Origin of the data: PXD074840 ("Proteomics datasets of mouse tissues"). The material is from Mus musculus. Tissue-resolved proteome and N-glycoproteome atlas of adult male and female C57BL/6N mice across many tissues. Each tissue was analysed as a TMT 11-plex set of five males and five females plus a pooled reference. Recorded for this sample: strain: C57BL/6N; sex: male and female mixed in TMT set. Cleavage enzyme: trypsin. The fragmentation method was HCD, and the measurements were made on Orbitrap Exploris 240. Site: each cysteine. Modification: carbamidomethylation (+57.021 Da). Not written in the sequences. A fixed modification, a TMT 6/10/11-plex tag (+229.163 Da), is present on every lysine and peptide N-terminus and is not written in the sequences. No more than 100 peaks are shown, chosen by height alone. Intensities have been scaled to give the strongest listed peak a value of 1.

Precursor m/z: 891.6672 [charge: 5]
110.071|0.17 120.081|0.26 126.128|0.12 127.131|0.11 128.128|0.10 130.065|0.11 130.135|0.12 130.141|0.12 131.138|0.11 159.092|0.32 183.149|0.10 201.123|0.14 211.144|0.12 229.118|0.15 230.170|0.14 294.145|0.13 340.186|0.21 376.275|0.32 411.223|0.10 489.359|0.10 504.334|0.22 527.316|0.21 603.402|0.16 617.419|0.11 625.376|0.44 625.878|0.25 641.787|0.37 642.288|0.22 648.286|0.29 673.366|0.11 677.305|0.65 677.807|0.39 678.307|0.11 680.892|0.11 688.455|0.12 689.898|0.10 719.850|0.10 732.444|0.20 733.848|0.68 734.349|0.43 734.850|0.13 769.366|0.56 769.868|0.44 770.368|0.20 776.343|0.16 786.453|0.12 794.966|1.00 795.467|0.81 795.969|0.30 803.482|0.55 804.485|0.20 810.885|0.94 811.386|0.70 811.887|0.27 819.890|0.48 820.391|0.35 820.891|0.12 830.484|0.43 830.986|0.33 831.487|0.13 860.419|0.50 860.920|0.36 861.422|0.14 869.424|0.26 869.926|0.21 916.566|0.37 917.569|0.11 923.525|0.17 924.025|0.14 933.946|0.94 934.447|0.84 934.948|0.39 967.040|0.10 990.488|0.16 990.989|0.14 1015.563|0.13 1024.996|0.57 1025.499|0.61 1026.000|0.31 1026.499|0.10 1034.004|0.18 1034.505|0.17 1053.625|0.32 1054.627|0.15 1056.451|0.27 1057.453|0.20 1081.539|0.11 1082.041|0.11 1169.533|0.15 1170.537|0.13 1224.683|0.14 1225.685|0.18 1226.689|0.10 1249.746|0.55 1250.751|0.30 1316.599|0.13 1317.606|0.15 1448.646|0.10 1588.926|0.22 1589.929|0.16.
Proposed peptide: DMGDQPSGHQAIATVEISIVENSWAPLEPVHLAENLK
Assignment confidence: 0.99
Modifications: only the fixed ones; Theoretical neutral mass: 4453.2993 Da; Precursor mass error: +0.1 ppm; Cleavages seen: 24 of 36; Source protein: Cadherin-16 (Cdh16, O88338); Protein positions: 217-253; Organism: Mus musculus
Fragment ions:
mz,ion
376.28,y1
489.36,y2
603.40,y3
732.44,y4
803.48,y5
916.57,y6
1053.63,y7
527.32,y7(2+)
1249.75,y9
625.38,y9(2+)
689.90,y10(2+)
1588.93,y12
794.97,y12(2+)
830.48,y13(2+)
923.53,y14(2+)
967.04,y15(2+)
648.29,b4
776.34,b5
641.79,b10(2+)
677.31,b11(2+)
733.85,b12(2+)
769.37,b13(2+)
819.89,b14(2+)
869.42,b15(2+)
933.95,b16(2+)
990.49,b17(2+)
1034.00,b18(2+)
786.45,y5-NH3
680.89,y10-H2O(2+)
810.89,b14-H2O(2+)
860.42,b15-H2O(2+)
1025.00,b18-H2O(2+)
1081.54,b19-H2O(2+)
183.15,internal PL-CO
201.12,internal TV
211.14,internal PL
229.12,internal VE
340.19,internal PLE
411.22,internal APLE
673.37,internal PLEPVH
110.07,imm H
159.09,imm W
230.17,cleaved tag
126.13,reporter ion
127.13,reporter ion
128.13,reporter ion
130.14,reporter ion
130.14,reporter ion
131.14,reporter ion
625.88,y9(2+)+i
642.29,b10(2+)+i
677.81,b11(2+)+i
678.31,b11(2+)+2i
734.35,b12(2+)+i
734.85,b12(2+)+2i
769.87,b13(2+)+i
770.37,b13(2+)+2i
795.47,y12(2+)+i
795.97,y12(2+)+2i
804.49,y5+i
811.39,b14-H2O(2+)+i
811.89,b14-H2O(2+)+2i
820.39,b14(2+)+i
820.89,b14(2+)+2i
830.99,y13(2+)+i
831.49,y13(2+)+2i
860.92,b15-H2O(2+)+i
861.42,b15-H2O(2+)+2i
869.93,b15(2+)+i
917.57,y6+i
924.03,y14(2+)+i
934.45,b16(2+)+i
934.95,b16(2+)+2i
990.99,b17(2+)+i
1025.50,b18-H2O(2+)+i
1026.00,b18-H2O(2+)+2i
1026.50,b18-H2O(2+)+3i
1034.51,b18(2+)+i
1054.63,y7+i
1082.04,b19-H2O(2+)+i
1250.75,y9+i
1589.93,y12+i
Probable second peptide in the scan: MSNYDTDLFMPYFEAIQK/3 at m/z 891.11, with y2 504.33, y3 617.42, y4 688.46, b7 1056.45, b8 1169.53, y8 1224.68, b9 1316.60